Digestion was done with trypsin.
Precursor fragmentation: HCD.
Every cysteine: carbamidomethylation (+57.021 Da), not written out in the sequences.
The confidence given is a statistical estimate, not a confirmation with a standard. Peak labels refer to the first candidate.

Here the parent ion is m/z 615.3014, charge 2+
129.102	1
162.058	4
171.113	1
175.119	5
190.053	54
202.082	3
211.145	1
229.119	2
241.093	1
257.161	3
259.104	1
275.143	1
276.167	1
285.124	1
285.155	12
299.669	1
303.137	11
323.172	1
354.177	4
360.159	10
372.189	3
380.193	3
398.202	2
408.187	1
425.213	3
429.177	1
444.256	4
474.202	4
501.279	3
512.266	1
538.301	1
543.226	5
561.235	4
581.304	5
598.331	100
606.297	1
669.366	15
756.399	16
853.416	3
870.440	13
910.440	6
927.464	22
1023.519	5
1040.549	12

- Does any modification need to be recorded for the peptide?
  Yes: acetylation on the N-terminus and oxidation on M1.

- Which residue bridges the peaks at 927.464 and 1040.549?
  A gap of 113.085 fits leucine or isoleucine (L/I), residue mass 113.084.

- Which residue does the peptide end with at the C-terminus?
  That is arginine (R).

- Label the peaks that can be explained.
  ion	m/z
y1	175.119
y2	276.167
y4	444.256
y5	501.279
y6	598.331
y6++	299.669
y7	669.366
y8	756.399
y9	870.440
y10	927.464
y11	1040.549
b1	190.053
b2	303.137
b3	360.159
b4	474.202
b5	561.235
y6-NH3	581.304
y9-NH3	853.416
y10-NH3	910.440
y11-NH3	1023.519
y11-NH3++	512.266
b2-H2O	285.124
b5-H2O	543.226
a1	162.058
a2	275.143
p-H2O++	606.297
int(LG)	171.113
int(NS)	202.082
int(GNS-H2O)	241.093
int(GNS)	259.104
int(LGN)	285.155
int(APGP)	323.172
int(LGNS)	372.189

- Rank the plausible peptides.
  [Acetyl]-M[Oxidation]LGNSAPGPATR, firm, 99%